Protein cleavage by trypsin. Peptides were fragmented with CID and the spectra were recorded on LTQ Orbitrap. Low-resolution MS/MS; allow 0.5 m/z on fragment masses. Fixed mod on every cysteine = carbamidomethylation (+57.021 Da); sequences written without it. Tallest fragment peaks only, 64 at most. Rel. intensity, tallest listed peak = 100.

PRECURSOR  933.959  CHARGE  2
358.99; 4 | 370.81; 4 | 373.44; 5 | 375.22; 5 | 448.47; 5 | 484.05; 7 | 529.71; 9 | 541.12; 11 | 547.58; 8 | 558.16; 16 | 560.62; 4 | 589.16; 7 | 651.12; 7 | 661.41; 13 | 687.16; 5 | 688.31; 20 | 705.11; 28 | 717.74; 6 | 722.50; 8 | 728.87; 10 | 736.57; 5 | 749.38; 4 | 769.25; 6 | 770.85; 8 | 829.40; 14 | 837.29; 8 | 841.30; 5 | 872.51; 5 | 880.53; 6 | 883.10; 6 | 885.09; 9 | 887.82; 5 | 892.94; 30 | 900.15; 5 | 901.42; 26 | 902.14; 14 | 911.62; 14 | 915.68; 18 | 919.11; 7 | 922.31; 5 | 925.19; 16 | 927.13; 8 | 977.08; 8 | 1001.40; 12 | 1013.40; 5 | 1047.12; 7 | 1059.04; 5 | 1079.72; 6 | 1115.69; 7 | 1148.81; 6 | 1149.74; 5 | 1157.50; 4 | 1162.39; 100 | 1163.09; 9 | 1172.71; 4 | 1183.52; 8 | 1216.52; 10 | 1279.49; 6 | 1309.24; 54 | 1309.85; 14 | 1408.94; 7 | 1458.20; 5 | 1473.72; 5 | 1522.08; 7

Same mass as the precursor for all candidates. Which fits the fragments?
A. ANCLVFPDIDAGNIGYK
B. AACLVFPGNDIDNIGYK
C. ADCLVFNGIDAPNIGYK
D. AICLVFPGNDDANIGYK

Candidate A, ANCLVFPDIDAGNIGYK. Number of matched b and y ions: 11 for A, 0 for B, 2 for C and 3 for D.

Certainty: confident
Labelled peaks:
541.12	b5-17
558.16	b5
651.12	y6
687.16	b6-18
688.31	b6-17
722.50	y7
837.29	y8
841.30	y15^2
900.15	b8-17
925.19	parent-18^2
1013.40	b9-17
1162.39	y11
1216.52	b11
1309.24	y12